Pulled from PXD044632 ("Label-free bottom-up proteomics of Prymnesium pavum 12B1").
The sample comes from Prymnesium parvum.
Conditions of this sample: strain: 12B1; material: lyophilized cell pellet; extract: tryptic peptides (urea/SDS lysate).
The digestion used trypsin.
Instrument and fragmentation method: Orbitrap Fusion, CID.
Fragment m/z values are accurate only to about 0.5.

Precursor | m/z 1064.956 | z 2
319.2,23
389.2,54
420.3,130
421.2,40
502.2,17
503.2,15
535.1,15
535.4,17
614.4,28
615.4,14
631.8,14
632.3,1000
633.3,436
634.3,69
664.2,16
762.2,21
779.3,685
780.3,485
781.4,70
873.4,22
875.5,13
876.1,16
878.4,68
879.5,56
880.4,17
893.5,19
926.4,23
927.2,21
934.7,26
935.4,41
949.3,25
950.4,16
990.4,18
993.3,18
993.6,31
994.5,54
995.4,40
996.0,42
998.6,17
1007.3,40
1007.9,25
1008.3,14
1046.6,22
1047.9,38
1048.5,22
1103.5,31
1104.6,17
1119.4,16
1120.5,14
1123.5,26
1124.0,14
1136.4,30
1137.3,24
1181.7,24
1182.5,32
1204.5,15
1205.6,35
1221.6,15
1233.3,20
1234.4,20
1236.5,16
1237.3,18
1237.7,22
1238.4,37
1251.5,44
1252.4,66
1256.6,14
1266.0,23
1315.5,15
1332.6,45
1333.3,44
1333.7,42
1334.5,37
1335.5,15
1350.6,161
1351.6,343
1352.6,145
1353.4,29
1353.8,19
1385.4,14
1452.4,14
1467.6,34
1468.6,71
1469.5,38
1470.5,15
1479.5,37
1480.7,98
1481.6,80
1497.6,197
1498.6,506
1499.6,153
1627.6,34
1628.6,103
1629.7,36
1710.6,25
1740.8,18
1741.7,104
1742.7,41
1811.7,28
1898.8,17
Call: FLQLC[+57.0215]DDDEDVFPDTSGR [confident, 99%]
Modifications: carbamidomethylation on C5
Chemical formula: C90H133N23O35S
Matched intensity: 51%
Bond coverage: 12 of 17
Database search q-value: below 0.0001
From protein: 2-oxoglutarate dehydrogenase, mitochondrial (AB1Y20_005154, A0AB34J521)
Location: 901-918
Species: Prymnesium parvum
Order not fixed by the main ion series: F1-Q3, P13-D14, S16-R18
Fragment assignments: 319.2 y3; 389.2 b3; 420.3 y4; 421.2 y4 M+1; 614.4 y6-H2O; 615.4 y6-H2O M+1; 632.3 y6; 633.3 y6 M+1; 779.3 y7; 878.4 y8; 990.4 b8-NH3; 993.6 y9; 1007.3 b8; 1136.4 b9; 1137.3 b9 M+1; 1234.4 b10-NH3; 1237.7 y11; 1251.5 b10; 1332.6 b11-H2O; 1350.6 b11; 1352.6 y12; 1353.4 y12 M+1; 1467.6 y13; 1479.5 b12-H2O; 1480.7 b12-NH3; 1481.6 b12-NH3 M+1; 1497.6 b12; 1627.6 y14